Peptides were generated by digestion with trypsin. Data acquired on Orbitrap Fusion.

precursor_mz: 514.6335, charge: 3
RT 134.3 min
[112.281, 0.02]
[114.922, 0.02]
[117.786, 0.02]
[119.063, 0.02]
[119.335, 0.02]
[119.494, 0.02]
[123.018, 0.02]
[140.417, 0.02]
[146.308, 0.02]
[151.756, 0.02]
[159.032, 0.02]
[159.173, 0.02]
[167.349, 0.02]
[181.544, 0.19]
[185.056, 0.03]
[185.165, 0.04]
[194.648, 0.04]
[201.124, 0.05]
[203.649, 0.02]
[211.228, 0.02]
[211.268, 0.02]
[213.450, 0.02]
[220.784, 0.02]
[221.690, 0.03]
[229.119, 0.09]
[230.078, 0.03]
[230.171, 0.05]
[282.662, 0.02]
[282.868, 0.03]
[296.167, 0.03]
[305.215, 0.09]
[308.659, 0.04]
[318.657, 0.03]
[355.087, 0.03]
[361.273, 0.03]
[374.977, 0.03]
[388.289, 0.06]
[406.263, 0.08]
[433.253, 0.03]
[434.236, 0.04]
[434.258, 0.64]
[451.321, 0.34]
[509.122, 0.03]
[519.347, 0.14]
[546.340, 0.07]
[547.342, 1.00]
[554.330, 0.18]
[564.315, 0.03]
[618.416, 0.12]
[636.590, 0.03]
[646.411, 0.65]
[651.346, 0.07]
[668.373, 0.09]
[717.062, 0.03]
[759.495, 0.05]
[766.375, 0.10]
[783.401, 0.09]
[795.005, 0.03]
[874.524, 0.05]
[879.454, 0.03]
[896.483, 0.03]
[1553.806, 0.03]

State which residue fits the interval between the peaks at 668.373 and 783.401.
The observed gap, 115.028, agrees with the residue mass of aspartate (D), 115.027.

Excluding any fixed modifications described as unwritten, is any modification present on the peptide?
Yes, specifically a TMTpro tag on the N-terminus and a TMTpro tag on K8.

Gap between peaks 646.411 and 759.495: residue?
Gap of 113.084 observed, consistent with residue mass 113.084 for leucine or isoleucine (L/I).

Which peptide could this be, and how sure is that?
[+304.2071]-ELVLDNCK[+304.2071]
Estimated confidence: 0.99

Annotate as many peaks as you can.
201.124 LD-CO internal | 229.119 LD internal | 230.078 DN internal | 305.215 whole tag | 406.263 a1 | 434.258 b1 | 451.321 y1 | 519.347 a2 | 547.342 b2 | 554.330 y2 | 618.416 a3 | 646.411 b3 | 651.346 y3-NH3 | 668.373 y3 | 759.495 b4 | 766.375 y4-NH3 | 783.401 y4 | 874.524 b5 | 879.454 y5-NH3 | 896.483 y5

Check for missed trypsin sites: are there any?
Zero.

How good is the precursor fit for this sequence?
A theoretical m/z of 514.6333 puts the error at +0.4 ppm.